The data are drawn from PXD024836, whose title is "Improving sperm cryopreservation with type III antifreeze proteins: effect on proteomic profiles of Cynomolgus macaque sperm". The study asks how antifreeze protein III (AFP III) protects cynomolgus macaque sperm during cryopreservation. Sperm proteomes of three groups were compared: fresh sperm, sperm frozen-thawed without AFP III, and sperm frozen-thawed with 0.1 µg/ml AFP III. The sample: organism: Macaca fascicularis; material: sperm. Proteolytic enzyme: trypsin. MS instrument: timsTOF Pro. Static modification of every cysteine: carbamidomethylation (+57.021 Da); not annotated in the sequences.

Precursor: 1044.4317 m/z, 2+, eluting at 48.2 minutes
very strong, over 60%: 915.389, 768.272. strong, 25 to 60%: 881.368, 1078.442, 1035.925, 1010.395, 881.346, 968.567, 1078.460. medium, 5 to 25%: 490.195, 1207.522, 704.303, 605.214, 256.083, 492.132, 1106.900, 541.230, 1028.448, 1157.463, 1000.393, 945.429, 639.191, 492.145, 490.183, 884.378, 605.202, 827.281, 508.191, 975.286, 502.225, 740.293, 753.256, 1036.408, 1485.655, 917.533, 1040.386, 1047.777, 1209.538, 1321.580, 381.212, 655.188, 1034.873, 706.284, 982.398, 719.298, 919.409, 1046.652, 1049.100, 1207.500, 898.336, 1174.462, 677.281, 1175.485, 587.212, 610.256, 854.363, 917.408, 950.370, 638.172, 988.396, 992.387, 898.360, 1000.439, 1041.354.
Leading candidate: ICDTDYIQ[+0.9840]YPNYCSFK (0.98)
Precursor mass error: -7.8 ppm
Intensity explained: 42%
Cleavages seen: 9 of 15
Neutral mass: 2086.849 Da
Fragment ions: y3 381.21, y4 541.23, y5 704.30, y7 915.39, y8 1078.46, y9 1207.50, b4 490.20, b5 605.21, b6 768.27, b7 881.37, b8 1010.40, y7-NH3 898.36, b5-H2O 587.21, b8-H2O 992.39, precursor-NH3++ 1035.93, int. CDTD 492.13